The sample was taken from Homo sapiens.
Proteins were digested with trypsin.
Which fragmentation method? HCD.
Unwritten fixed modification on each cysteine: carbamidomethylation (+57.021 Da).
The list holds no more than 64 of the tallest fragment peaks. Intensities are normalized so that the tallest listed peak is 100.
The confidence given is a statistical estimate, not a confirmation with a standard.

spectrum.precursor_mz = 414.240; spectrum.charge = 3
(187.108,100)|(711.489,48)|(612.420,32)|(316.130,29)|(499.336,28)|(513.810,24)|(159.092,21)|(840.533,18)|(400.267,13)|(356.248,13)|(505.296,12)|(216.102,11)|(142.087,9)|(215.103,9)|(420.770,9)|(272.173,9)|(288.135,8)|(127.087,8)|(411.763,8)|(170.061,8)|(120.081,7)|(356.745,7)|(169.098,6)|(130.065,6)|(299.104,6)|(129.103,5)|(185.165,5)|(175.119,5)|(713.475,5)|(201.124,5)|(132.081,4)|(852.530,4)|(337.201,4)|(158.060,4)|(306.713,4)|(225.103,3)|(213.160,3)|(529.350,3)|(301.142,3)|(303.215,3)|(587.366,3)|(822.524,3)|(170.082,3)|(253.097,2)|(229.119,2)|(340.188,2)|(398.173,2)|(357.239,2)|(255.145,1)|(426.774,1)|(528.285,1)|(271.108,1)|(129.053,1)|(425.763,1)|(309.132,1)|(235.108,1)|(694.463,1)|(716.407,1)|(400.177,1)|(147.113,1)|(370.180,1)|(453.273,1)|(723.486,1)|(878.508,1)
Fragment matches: 175.12 -> y_1 +R, 272.17 -> y_2 +P, 400.27 -> y_3 +K, 499.34 -> y_4 +V, 612.42 -> y_5 +I, 306.71 -> y_5²⁺, 711.49 -> y_6 +V, 356.25 -> y_6²⁺, 840.53 -> y_7 +Q(+0.98), 420.77 -> y_7²⁺, 513.81 -> y_8²⁺ +W, 215.10 -> b_2 +DV, 255.15 -> y_2-NH3, 694.46 -> y_6-NH3, 505.30 -> y_8-NH3²⁺, 187.11 -> a_2, 185.17 -> VI-CO internal, 201.12 -> Q(+0.98)V-CO internal, 213.16 -> VI internal, 229.12 -> Q(+0.98)V internal, 288.14 -> WQ(+0.98)-CO internal, 316.13 -> WQ(+0.98) internal, 528.29 -> WQ(+0.98)VI internal, 159.09 -> imm(W)
Suggested sequence: DVWQ(+0.98)VIVKPR (99%)
Matched intensity: 73%; Species: Homo sapiens; Neutral mass: 1239.698 Da; Residues the ladder does not order: D1-V2